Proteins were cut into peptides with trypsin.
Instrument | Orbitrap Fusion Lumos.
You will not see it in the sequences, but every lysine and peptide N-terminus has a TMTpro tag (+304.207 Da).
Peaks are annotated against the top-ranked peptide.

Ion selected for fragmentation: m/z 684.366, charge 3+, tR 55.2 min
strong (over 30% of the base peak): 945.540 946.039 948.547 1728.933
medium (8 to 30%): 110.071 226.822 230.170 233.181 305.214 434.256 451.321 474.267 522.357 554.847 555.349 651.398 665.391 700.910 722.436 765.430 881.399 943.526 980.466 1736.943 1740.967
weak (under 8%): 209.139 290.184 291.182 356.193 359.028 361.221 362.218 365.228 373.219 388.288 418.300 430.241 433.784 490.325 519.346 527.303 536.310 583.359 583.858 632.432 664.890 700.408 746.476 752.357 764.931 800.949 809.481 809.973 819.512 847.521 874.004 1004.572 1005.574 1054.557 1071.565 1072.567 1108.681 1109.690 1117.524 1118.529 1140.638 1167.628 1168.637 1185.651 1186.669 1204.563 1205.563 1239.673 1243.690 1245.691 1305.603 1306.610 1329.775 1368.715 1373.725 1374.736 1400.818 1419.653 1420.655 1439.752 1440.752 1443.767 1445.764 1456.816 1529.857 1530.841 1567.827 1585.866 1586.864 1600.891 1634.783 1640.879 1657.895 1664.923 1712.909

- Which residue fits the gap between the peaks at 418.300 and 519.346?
  Taking the difference yields 101.046, in agreement with threonine (T), residue mass 101.048.

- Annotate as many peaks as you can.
  immonium H: 110.071
whole tag: 305.214
y3-NH3: 356.193
y3: 373.219
b1: 418.300
y4: 474.267
b2: 519.346
b7-H2O^2+: 527.303
b7^2+: 536.310
b3: 632.432
b4: 746.476
y6: 752.357
b5: 847.521
y7: 881.399
y8: 980.466
y9: 1117.524
y9 13C: 1118.529
y10: 1204.563
y10 13C: 1205.563
y11: 1305.603
y11 13C: 1306.610
y12: 1419.653
y12 13C: 1420.655
b10-NH3: 1445.764

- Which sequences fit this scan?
  ITINTSHVEYDTPTR 99%

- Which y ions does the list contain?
  y3, y4, y6, y7, y8, y9, y10, y11 and y12.

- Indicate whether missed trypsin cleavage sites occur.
  There are none.

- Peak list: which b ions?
  b1, b2, b3, b4, b5 and b7.

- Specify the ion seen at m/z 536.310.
  It is b7^2+ at m/z 536.310: the first 7 residues (ITINTSH), charge 2+.